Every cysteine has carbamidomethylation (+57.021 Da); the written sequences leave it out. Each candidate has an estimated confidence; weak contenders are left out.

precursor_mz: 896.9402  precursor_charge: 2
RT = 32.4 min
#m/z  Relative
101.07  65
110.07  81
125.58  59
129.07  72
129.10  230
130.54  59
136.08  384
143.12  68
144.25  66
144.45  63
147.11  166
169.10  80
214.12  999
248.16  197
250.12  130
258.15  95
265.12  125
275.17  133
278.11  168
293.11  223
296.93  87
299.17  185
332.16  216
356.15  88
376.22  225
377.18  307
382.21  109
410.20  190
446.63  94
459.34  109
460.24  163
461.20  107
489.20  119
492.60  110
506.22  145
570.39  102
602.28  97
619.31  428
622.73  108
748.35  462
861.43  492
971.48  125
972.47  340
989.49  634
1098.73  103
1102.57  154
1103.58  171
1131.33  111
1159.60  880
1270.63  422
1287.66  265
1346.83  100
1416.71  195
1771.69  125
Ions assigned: 101.07 is immonium Q, 129.10 is y1-H2O, 136.08 is immonium Y, 147.11 is y1, 214.12 is b2, 250.12 is int(NY-CO), 258.15 is y2-NH3, 265.12 is int(YE-CO), 275.17 is y2, 278.11 is int(NY), 293.11 is int(YE), 299.17 is int(QGI), 376.22 is y3, 377.18 is b3, 489.20 is b4-NH3, 506.22 is b4, 602.28 is y5-NH3, 619.31 is y5, 748.35 is y6, 861.43 is y7, 971.48 is y8-H2O, 972.47 is y8-NH3, 989.49 is y8, 1102.57 is y9, 1103.58 is y9 13C, 1159.60 is y10, 1287.66 is y11, 1416.71 is y12
Putative peptide: VNYEQGIQLENETQK [99%]
Precursor error: +1.1 ppm; Cleavages seen: 12 of 14; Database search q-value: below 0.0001; Residues whose order the peaks leave open: V1-N2, N11-E12

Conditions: Sample origin: Prevotella intermedia ATCC 25611 = DSM 20706. Experimental condition: strain: ATCC 25611. Digestion enzyme: trypsin. Acquisition instrument: Orbitrap Fusion Lumos.